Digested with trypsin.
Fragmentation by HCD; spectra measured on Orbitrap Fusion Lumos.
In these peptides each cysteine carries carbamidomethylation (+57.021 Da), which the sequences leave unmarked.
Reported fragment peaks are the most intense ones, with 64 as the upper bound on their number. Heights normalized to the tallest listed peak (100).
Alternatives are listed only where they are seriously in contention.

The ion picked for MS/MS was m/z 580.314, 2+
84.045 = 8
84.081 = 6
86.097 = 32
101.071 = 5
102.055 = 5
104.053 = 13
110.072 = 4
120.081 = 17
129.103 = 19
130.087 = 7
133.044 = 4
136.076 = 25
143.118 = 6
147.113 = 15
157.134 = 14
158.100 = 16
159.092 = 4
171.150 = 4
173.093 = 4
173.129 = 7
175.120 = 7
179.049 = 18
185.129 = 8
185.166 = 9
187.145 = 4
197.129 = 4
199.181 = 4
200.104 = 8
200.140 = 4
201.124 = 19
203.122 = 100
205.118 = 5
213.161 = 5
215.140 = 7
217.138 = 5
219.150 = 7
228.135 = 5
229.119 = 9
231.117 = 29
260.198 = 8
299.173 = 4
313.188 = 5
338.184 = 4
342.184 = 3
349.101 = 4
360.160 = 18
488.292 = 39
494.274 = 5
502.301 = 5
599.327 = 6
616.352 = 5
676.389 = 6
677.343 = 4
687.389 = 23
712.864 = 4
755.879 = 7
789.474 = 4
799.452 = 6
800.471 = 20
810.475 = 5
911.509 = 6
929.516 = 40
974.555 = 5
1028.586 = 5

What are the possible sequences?
* MVELAQPMLK | 0.99

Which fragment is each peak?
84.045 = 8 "imm E-18"
84.081 = 6 "imm K-17"
86.097 = 32 "imm L/I"
101.071 = 5 "imm Q"
102.055 = 5 "imm E"
104.053 = 13 "imm M"
110.072 = 4 "none"
120.081 = 17 "none"
129.103 = 19 "y1-18"
130.087 = 7 "y1-17"
133.044 = 4 "none"
136.076 = 25 "none"
143.118 = 6 "none"
147.113 = 15 "y1"
157.134 = 14 "LA-28 internal"
158.100 = 16 "none"
159.092 = 4 "none"
171.150 = 4 "none"
173.093 = 4 "none"
173.129 = 7 "none"
175.120 = 7 "none"
179.049 = 18 "none"
185.129 = 8 "LA internal"
185.166 = 9 "none"
187.145 = 4 "none"
197.129 = 4 "none"
199.181 = 4 "none"
200.104 = 8 "AQ internal"
200.140 = 4 "none"
201.124 = 19 "VE-28 internal"
203.122 = 100 "a2"
205.118 = 5 "none"
213.161 = 5 "none"
215.140 = 7 "none"
217.138 = 5 "none"
219.150 = 7 "none"
228.135 = 5 "none"
229.119 = 9 "VE internal"
231.117 = 29 "b2"
260.198 = 8 "y2"
299.173 = 4 "none"
313.188 = 5 "LAQ internal"
338.184 = 4 "none"
342.184 = 3 "PML internal"
349.101 = 4 "none"
360.160 = 18 "b3"
488.292 = 39 "y4"
494.274 = 5 "none"
502.301 = 5 "none"
599.327 = 6 "y5-17"
616.352 = 5 "y5"
676.389 = 6 "none"
677.343 = 4 "none"
687.389 = 23 "y6"
712.864 = 4 "none"
755.879 = 7 "none"
789.474 = 4 "none"
799.452 = 6 "none"
800.471 = 20 "y7"
810.475 = 5 "none"
911.509 = 6 "y8-18"
929.516 = 40 "y8"
974.555 = 5 "none"
1028.586 = 5 "y9"

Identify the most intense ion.
The ion a2 accounts for m/z 203.122: the first 2 residues (MV), charge 1+, minus CO.

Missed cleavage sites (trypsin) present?
It has none.

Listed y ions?
y1, y2, y4, y5, y6, y7, y8 and y9.

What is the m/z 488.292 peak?
The peak at m/z 488.292 belongs to y4, i.e. the last 4 residues (PMLK), charge 1+.